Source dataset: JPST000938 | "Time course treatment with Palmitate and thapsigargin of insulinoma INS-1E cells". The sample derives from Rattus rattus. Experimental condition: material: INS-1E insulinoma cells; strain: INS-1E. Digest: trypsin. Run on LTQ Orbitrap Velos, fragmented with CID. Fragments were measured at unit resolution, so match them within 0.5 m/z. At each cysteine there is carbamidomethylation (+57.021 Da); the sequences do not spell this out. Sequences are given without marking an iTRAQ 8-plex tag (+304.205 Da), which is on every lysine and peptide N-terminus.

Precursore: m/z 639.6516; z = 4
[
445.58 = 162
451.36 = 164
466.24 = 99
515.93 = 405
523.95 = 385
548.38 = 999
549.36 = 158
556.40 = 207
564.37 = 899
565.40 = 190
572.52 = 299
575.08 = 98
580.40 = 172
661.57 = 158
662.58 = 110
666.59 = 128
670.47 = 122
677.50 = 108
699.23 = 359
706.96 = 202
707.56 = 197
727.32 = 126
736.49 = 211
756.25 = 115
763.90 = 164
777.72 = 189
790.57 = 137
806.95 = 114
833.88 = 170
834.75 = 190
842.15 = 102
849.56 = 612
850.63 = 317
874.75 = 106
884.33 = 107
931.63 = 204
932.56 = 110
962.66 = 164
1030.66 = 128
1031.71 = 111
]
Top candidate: VTIAQGGVLPNIQAVLLP(ox)K
Est. probability: 0.65
Other contenders: VTIAQGGVLP(ox)NIQAVLLPK, probability 0.05; something unlisted, probability 0.30
The site of the modification is ambiguous.
Neutral mass: 2554.577 Da
Peak identities (best match): 445.58 [y5++], 451.36 [y1], 515.93 [b8++], 564.37 [y2], 565.40 [y2 13C], 572.52 [b9++], 677.50 [y3], 706.96 [y10++], 763.90 [y11++], 790.57 [y4], 874.75 [b6 or b15-H2O++], 931.63 [b7], 932.56 [b7 13C], 1030.66 [b8]